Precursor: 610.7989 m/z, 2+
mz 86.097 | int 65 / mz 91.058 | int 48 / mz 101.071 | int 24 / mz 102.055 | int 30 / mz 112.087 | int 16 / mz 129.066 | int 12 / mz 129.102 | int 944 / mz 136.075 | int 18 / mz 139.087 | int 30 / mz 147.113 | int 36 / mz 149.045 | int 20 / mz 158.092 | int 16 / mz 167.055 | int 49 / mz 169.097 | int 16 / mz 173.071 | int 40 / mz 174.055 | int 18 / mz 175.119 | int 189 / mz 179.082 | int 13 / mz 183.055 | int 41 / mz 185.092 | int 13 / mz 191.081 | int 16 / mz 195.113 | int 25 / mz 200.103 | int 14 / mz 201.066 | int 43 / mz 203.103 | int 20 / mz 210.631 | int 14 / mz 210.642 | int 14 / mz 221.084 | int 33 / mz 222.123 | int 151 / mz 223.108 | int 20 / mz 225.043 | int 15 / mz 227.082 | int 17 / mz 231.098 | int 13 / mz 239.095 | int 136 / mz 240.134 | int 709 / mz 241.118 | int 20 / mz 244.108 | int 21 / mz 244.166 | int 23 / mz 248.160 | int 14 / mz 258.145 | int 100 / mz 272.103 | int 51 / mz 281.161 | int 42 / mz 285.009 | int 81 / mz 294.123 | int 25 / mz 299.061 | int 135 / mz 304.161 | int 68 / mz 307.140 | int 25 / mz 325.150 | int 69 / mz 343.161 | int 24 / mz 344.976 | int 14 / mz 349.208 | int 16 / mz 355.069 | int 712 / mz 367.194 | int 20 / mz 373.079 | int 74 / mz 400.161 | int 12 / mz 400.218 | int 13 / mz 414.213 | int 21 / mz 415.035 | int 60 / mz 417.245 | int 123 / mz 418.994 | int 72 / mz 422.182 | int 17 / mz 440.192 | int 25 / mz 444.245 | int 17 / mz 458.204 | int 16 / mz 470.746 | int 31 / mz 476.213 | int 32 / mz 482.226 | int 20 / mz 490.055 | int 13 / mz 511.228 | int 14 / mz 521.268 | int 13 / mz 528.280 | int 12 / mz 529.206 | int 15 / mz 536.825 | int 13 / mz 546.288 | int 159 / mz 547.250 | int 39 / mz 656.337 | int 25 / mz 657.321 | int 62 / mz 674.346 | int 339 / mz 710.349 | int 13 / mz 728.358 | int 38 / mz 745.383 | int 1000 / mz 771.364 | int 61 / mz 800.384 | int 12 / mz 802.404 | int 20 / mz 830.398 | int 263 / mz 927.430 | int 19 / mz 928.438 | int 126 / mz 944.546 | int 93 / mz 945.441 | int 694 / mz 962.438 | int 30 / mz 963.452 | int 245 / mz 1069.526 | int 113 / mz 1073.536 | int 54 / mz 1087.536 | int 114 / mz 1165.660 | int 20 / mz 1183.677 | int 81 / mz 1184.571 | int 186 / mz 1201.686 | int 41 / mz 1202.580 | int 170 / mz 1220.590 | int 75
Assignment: EKW[Dioxidation]AQELER
Confidence: 90%
Modified residues: dioxidation on W3; Theoretical neutral mass: 1219.5833 Da; Matched intensity: 46%; Bond coverage: 7 of 8; Protein: Uncharacterized protein (NVIE_004540, A0A060HGB8); Residues: 57-65; Protein's organism: Nitrososphaera viennensis; Observed mass: 1219.583 Da
Peak annotations:
  86.097 Imm-L/I
  101.071 Imm-Q
  102.055 a1
  112.087 Imm-R-NH3
  158.092 y1-NH3
  175.119 y1
  200.103 internal-AQ
  240.134 b2-H2O
  241.118 b2-NH3
  258.145 b2
  304.161 y2
  400.218 y3-NH3
  417.245 y3
  458.204 b3-H2O
  476.213 b3
  482.226 y7^2+
  528.280 y4-H2O
  546.288 y4
  547.250 b4
  656.337 y5-H2O
  657.321 y5-NH3
  674.346 y5
  728.358 y6-NH3
  745.383 y6
  945.441 y7-H2O
  963.452 y7
  1073.536 y8-H2O
  1220.590 precursor

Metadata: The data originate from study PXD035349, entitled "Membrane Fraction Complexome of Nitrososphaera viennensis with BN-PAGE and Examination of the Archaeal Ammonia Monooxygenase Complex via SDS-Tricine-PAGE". Sample species: Nitrososphaera viennensis EN76. The study characterises the membrane protein complexes of the ammonia-oxidizing archaeon Nitrososphaera viennensis to determine the subunit composition of the ammonia monooxygenase (AMO) complex. Membrane proteins from bioreactor-grown cells were separated by blue native PAGE, and gel bands were analysed by proteomics. The main AMO band was further resolved by SDS-Tricine-PAGE, and an AmoC band was digested with trypsin, chymotrypsin or GluC to distinguish AmoC homologs. The sample was digested using trypsin. What were the spectra measured on? Q Exactive HF. Note that fragments of known charge are reported as if singly charged.